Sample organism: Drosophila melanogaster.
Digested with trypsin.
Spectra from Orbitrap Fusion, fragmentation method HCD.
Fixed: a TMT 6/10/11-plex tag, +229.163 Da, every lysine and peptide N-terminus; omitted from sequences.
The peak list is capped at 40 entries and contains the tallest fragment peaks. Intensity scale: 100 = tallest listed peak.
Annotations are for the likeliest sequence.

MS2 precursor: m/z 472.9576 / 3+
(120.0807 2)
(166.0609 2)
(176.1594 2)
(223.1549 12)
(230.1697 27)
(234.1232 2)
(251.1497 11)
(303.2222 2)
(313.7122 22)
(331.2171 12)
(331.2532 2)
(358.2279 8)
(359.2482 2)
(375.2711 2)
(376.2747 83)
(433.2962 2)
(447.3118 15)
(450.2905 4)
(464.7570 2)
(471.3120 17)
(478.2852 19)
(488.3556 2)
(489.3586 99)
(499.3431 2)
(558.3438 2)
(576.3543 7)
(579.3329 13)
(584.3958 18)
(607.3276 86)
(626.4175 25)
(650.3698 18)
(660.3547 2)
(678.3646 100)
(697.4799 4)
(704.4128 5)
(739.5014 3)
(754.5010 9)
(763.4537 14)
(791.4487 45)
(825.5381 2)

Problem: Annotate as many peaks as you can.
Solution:
y1 +K: 376.2747
y2 +L: 489.3586
y3 +H: 626.4175
y3++: 313.7122
y4 +L: 739.5014
b1 +T: 331.2171
b2 +F: 478.2852
b3 +E: 607.3276
b4 +A: 678.3646
b5 +L: 791.4487
b6++ +H: 464.7570
y1-NH3: 359.2482
b4-H2O: 660.3547
a1: 303.2222
a2: 450.2905
a3: 579.3329
a4: 650.3698
a5: 763.4537
LH-CO internal: 223.1549
LH internal: 251.1497
imm F: 120.0807
cleaved tag: 230.1697

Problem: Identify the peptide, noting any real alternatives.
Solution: TFEALHLK [high, 99%]